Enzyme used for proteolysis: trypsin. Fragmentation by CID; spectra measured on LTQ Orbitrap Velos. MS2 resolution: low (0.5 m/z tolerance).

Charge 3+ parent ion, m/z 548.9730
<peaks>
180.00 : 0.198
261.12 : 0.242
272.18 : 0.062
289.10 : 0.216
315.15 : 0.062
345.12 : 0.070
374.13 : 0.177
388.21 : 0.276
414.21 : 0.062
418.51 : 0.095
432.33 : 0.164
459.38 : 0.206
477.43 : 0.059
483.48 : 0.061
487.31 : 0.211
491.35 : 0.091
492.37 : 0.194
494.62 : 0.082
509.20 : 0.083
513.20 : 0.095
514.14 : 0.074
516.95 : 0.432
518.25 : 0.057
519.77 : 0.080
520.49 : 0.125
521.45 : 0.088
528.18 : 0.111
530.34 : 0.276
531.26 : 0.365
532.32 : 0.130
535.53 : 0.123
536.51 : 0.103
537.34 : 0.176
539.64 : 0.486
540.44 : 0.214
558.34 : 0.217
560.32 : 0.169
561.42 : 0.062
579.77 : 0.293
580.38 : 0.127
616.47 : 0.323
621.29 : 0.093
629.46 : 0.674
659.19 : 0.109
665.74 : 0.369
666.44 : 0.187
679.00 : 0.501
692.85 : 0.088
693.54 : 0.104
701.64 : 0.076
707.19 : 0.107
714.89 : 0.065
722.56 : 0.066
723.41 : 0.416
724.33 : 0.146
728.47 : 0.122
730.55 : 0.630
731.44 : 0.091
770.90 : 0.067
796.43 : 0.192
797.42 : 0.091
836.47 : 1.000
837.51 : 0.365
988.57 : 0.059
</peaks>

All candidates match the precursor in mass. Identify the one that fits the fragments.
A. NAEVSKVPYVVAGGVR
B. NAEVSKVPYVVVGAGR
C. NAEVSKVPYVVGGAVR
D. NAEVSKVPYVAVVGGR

NAEVSKVPYVAVVGGR, listed as D. Number of matched b and y ions: 13 for A, 13 for B, 13 for C and 18 for D.

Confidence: very strong
Peaks accounted for:
- y3-NH3, 272.18
- y3, 289.10
- b3, 315.15
- y4, 388.21
- b4, 414.21
- y9++, 459.38
- y5, 487.31
- b9++, 494.62
- b10-H2O++, 535.53
- y6, 558.34
- b11++, 579.77
- y12++, 616.47
- b12++, 629.46
- y13++, 665.74
- b13++, 679.00
- b7, 728.47
- y14++, 730.55
- b9, 988.57